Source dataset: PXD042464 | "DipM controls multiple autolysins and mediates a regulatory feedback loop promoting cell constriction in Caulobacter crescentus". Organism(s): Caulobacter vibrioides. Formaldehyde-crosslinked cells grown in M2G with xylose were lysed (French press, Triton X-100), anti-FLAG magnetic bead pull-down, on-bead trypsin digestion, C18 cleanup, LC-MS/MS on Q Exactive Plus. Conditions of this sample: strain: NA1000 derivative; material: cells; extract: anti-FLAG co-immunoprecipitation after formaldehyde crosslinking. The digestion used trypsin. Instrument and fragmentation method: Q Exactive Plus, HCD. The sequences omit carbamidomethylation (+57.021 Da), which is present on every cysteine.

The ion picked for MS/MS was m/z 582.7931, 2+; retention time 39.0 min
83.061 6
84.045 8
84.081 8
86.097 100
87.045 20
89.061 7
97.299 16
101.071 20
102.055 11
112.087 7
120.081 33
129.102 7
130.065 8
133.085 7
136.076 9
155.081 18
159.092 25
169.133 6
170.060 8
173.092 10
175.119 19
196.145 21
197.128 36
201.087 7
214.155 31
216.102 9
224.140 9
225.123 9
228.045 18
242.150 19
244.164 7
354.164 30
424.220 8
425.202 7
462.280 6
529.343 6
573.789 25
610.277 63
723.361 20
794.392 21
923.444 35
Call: QLEALGFACR - 0.99
Modified residues: only the fixed ones; Calculated mass: 1163.5757 Da; Error: -3.5 ppm; Bond coverage: 5 of 9; Source protein: Succinyl-diaminopimelate desuccinylase (dapE, B8GYE7)
Labelled peaks: 175.119 y1 +R, 610.277 y5, 723.361 y6 +L, 794.392 y7 +A, 923.444 y8 +E, 242.150 b2 +QL, 224.140 b2-H2O, 225.123 b2-NH3, 354.164 b3-NH3, 424.220 b4-H2O, 425.202 b4-NH3, 101.071 a1, 214.155 a2, 573.789 parent-H2O²⁺, 173.092 EA-CO internal, 201.087 EA internal, 84.045 imm. E-H2O, 86.097 imm. L/I, 102.055 imm. E, 112.087 imm. R-NH3, 120.081 imm. F